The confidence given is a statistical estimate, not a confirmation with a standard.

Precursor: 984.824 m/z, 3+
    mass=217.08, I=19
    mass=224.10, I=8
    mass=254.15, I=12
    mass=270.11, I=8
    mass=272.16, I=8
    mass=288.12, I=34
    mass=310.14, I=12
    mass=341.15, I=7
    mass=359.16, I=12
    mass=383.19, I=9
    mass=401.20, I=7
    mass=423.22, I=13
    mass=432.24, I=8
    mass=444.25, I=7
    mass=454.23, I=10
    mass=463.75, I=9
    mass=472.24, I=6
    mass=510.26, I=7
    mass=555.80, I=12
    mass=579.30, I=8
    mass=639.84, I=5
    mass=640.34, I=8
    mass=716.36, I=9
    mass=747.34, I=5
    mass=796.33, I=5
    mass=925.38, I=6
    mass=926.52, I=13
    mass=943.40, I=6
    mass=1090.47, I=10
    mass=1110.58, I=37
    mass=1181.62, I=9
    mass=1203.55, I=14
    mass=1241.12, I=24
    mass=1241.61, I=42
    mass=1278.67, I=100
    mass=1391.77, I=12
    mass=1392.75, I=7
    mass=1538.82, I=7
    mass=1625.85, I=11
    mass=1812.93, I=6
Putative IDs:
#1 ALSEAPPDLSC(cam)WSFLPAPSPLHFWAR (99%)
Modified residues: carbamidomethylation on C11
Explained intensity: 82%
Bonds covered: 13 of 25
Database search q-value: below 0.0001
Order not shown by the fragments: A1-S3, P6-W12, P18-S19, P20-L21, W24-R26
Explained peaks: y11 = 1278.67 | y21²⁺ isotope = 1241.61 | y9 = 1110.58 | int SEA = 288.12 | y21²⁺ = 1241.12 | int SE = 217.08 | int PPDL = 423.22 | y9²⁺ = 555.80 | y12 = 1391.77 | int PPD = 310.14 | b3-H2O = 254.15 | y14 = 1625.85 | b5-H2O = 454.23 | y7²⁺ = 463.75 | b4-H2O = 383.19 | y10 = 1181.62 | y5 = 716.36 | int SEA-H2O = 270.11 | y3 = 432.24 | y11²⁺ isotope = 640.34 | y4 = 579.30 | b3 = 272.16 | int PPDLS = 510.26 | a5 = 444.25 | y13 = 1538.82 | b4 = 401.20 | b5 = 472.24 | y11²⁺ = 639.84

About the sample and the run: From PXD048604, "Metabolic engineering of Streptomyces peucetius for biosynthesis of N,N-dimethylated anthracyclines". Biological source: Streptomyces peucetius subsp. caesius. Proteins were digested with trypsin. The measurements used Q Exactive HF as the mass spectrometer and HCD for fragmentation.